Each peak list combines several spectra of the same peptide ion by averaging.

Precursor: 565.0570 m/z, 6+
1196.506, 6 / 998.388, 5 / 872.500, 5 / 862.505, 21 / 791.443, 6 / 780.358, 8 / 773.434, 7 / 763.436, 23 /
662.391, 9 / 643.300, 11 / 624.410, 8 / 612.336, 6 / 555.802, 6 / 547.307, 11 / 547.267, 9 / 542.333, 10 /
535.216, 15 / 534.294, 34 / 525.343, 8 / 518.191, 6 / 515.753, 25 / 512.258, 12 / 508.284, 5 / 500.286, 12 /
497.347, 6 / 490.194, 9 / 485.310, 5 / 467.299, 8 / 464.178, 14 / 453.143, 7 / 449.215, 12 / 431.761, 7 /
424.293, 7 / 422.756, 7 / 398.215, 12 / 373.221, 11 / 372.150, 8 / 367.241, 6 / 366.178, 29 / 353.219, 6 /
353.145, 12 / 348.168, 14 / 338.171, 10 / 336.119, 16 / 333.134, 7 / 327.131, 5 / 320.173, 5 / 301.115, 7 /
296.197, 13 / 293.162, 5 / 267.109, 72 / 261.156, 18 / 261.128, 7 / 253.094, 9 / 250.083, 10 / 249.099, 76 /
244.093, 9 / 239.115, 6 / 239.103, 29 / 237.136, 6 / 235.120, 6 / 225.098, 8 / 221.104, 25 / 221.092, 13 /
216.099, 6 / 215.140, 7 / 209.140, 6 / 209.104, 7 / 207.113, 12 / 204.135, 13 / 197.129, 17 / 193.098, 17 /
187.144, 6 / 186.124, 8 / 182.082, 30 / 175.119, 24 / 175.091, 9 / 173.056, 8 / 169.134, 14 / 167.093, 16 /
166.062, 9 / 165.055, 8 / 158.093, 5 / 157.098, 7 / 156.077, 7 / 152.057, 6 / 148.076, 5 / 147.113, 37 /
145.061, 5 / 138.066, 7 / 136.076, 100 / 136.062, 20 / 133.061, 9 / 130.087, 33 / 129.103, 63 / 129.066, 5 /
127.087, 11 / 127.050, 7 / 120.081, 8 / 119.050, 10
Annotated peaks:
129.103	y1-H2O+
130.087	y1-NH3+
136.076	Y immonium
147.113	y1+
186.124	y2-H2O+
193.098	a2+
204.135	y2+
221.092	b2+
261.156	y3+
301.115	internal GDQ
336.119	b3+
372.150	internal GDQA
398.215	y4+
464.178	b4+
512.258	y5+
518.191	b5-NH3+
535.216	b5+
643.300	y6+
780.358	y7+
1196.506	y11+
Putative peptide: YGDQAMAGMDHSQMMGHM[Oxidation]GHGNMNHMNHGGK 20% / YGDQAMAGMDHSQMM[Oxidation]GHMGHGNMNHMNHGGK 20% / YGDQAMAGMDHSQM[Oxidation]MGHMGHGNMNHMNHGGK 20% / YGDQAMAGM[Oxidation]DHSQMMGHMGHGNMNHMNHGGK 20% / anything else 20%
The peaks do not settle the modification site.

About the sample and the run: The sample was prepared from Escherichia coli. Fragmentation by HCD.